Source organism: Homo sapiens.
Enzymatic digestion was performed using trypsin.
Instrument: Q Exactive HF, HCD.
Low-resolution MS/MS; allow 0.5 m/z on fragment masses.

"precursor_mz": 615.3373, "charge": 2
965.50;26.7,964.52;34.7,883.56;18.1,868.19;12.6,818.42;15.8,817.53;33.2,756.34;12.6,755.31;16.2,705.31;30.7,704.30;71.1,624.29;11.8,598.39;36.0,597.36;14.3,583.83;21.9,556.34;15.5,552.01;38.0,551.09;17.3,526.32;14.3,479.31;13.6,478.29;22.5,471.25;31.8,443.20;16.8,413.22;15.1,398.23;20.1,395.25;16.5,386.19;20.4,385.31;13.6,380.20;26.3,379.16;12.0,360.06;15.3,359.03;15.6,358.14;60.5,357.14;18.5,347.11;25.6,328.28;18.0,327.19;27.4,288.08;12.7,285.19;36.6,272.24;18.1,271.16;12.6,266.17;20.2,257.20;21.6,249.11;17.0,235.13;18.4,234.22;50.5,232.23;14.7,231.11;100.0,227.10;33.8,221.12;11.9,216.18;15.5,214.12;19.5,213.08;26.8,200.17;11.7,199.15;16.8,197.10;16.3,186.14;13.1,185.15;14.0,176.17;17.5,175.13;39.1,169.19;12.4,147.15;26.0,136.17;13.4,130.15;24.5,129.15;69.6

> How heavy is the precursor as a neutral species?
1228.660 Da, obtained as 2 × (m/z − 1.00728).

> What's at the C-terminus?
K = lysine.

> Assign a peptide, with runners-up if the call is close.
  KHFLPEMLSK (99%)

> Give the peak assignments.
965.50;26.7 [y8 isotope],964.52;34.7 [y8],883.56;18.1 [b7],868.19;12.6 [?],818.42;15.8 [y7 isotope],817.53;33.2 [y7],756.34;12.6 [?],755.31;16.2 [?],705.31;30.7 [y6 isotope],704.30;71.1 [y6],624.29;11.8 [?],598.39;36.0 [?],597.36;14.3 [?],583.83;21.9 [?],556.34;15.5 [?],552.01;38.0 [?],551.09;17.3 [?],526.32;14.3 [b4],479.31;13.6 [?],478.29;22.5 [y4],471.25;31.8 [?],443.20;16.8 [?],413.22;15.1 [b3],398.23;20.1 [?],395.25;16.5 [b3-H2O],386.19;20.4 [?],385.31;13.6 [a3],380.20;26.3 [?],379.16;12.0 [?],360.06;15.3 [?],359.03;15.6 [?],358.14;60.5 [?],357.14;18.5 [?],347.11;25.6 [y3],328.28;18.0 [?],327.19;27.4 [?],288.08;12.7 [?],285.19;36.6 [?],272.24;18.1 [?],271.16;12.6 [?],266.17;20.2 [b2],257.20;21.6 [?],249.11;17.0 [b2-NH3],235.13;18.4 [?],234.22;50.5 [y2],232.23;14.7 [?],231.11;100.0 [?],227.10;33.8 [?],221.12;11.9 [?],216.18;15.5 [y2-H2O],214.12;19.5 [?],213.08;26.8 [?],200.17;11.7 [?],199.15;16.8 [?],197.10;16.3 [?],186.14;13.1 [?],185.15;14.0 [?],176.17;17.5 [?],175.13;39.1 [?],169.19;12.4 [?],147.15;26.0 [y1],136.17;13.4 [?],130.15;24.5 [?],129.15;69.6 [y1-H2O]

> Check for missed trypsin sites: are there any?
Cleavage was missed after K1, for a total of 1.

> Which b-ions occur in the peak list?
b2, b3, b4 and b7.

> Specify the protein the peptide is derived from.
Eukaryotic translation initiation factor 4 gamma 2 (EIF4G2, P78344), residues 575 to 584.

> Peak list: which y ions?
y1, y2, y3, y4, y6, y7 and y8.